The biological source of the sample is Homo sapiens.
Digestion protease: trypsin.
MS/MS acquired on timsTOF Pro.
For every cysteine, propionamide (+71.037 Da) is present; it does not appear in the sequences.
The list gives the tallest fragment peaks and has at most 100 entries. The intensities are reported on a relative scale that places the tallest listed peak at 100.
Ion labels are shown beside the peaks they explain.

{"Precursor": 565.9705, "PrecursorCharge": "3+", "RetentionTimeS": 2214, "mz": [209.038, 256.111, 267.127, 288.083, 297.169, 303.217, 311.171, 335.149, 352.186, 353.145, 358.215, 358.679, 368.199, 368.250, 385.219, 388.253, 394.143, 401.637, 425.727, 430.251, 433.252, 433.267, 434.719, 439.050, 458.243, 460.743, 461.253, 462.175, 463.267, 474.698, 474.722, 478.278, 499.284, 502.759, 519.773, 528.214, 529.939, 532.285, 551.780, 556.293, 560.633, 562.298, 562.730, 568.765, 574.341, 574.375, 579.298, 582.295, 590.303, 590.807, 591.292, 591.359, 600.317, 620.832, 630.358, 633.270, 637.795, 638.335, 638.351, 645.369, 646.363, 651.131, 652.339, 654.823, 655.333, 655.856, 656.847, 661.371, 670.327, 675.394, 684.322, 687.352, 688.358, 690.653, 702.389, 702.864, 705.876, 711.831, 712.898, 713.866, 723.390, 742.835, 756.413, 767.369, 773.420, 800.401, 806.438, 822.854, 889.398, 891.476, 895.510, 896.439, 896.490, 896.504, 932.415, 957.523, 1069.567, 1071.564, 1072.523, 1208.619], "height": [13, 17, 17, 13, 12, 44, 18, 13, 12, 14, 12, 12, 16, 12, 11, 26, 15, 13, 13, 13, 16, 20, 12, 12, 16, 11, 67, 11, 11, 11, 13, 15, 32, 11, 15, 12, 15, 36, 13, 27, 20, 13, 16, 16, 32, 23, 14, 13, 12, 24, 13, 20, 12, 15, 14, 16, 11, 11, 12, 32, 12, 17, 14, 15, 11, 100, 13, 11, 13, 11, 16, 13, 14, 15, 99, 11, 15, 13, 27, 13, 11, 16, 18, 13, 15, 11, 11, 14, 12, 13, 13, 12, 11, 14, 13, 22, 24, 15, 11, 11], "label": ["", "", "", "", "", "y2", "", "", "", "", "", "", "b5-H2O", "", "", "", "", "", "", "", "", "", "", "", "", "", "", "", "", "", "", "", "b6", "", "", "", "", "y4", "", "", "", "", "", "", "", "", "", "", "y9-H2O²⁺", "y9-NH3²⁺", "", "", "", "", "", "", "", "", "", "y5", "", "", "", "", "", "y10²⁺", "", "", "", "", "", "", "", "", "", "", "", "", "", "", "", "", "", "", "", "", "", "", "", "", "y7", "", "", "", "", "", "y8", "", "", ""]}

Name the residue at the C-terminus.
Arginine, written R.

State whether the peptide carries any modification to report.
No, there is none to report.

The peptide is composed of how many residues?
Residues: 15.

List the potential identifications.
GGASIIQCHILNDKR
Conf.: 0.99
Runners-up: none found

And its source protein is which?
WD repeat-containing protein 48 (WDR48, Q8TAF3), residues 359 to 373.

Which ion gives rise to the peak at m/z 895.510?
Identity of m/z 895.510: y7 - the last 7 residues (HILNDKR), charge 1+.